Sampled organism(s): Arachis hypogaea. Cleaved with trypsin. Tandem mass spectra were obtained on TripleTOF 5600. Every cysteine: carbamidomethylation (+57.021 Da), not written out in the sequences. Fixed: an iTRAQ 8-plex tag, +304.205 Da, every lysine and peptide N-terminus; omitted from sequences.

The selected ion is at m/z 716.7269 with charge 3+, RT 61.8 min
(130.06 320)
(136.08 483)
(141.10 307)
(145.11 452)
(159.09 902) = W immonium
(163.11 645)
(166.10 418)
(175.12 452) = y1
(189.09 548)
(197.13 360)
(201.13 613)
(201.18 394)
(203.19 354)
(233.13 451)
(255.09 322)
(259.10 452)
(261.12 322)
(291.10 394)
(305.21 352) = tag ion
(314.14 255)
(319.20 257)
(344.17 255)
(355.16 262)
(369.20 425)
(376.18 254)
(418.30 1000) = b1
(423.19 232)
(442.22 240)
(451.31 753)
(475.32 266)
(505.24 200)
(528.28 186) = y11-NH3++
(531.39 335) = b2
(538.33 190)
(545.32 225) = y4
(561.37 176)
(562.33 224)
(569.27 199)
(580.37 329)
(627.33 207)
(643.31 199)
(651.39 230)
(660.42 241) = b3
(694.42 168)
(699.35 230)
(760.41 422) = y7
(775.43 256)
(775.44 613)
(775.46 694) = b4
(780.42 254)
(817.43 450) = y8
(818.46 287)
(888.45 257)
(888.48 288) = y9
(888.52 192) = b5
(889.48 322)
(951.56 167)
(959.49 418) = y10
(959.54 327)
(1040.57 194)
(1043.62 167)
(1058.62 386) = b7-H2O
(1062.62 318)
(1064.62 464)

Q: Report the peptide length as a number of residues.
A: Residues: 18.

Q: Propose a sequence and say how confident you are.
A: LLEDLTSLAAGGSAAWLR
Confidence: very strong

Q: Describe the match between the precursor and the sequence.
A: Since the calculated m/z is 716.7371, the error works out to -14.2 ppm.

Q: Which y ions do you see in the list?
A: y1, y4, y7, y8, y9 and y10.

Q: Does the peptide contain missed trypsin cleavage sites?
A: No missed cleavages.

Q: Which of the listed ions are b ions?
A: b1, b2, b3, b4 and b5.